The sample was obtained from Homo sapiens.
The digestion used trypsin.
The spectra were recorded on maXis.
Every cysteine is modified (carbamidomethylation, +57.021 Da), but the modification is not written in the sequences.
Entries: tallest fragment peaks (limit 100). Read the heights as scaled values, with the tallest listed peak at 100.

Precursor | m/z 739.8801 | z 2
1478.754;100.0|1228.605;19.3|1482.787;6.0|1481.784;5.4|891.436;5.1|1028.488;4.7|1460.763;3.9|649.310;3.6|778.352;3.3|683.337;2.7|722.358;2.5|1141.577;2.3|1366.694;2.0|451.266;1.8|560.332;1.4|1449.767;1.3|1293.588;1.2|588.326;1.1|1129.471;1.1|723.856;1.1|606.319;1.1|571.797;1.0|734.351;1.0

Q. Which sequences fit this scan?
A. LHSLHLEGSCLGR (99%)

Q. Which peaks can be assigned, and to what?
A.
1478.754	parent
1228.605	y11
891.436	y8
1028.488	y9
649.310	y6
778.352	y7
683.337	y12^2
1141.577	y10
451.266	b4
560.332	a5
588.326	b5

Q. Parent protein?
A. Insulin-like growth factor-binding protein complex acid labile subunit (IGFALS, P35858), residues 388 to 400.